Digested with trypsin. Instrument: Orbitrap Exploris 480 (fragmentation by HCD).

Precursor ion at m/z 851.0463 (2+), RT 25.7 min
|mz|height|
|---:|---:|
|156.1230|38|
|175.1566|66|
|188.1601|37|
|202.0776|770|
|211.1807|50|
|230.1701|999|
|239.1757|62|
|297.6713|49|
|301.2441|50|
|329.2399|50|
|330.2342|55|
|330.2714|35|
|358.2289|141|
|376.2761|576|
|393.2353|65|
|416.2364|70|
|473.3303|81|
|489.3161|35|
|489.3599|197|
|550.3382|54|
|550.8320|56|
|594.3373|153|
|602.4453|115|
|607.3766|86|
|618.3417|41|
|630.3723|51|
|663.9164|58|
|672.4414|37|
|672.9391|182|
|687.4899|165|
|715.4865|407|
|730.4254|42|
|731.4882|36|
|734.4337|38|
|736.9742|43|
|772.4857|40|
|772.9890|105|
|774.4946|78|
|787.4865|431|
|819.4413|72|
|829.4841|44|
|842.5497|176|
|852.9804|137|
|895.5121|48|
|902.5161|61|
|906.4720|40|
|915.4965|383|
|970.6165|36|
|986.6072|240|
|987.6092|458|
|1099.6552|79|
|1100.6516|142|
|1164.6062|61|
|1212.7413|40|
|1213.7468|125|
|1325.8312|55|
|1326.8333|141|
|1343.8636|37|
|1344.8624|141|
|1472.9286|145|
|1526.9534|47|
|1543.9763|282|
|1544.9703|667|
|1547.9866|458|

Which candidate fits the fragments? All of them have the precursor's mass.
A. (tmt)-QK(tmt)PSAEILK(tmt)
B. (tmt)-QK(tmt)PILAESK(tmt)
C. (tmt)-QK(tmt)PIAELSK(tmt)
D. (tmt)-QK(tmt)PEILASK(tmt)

The answer is (tmt)-QK(tmt)PSAEILK(tmt), option A. The number of matched b and y ions is 14 for A, 7 for B, 7 for C and 7 for D.

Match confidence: firm, 99%
Peak labels: 230.1701 intact tag; 330.2342 a1; 358.2289 b1; 376.2761 y1; 489.3599 y2; 550.3382 b6 2+; 602.4453 y3; 663.9164 y8-NH3 2+; 672.4414 y8 2+; 687.4899 a2; 715.4865 b2; 731.4882 y4; 842.5497 prec-NH3 2+; 970.6165 b5; 986.6072 y7; 1099.6552 b6; 1212.7413 b7; 1325.8312 b8; 1326.8333 y8-NH3; 1343.8636 y8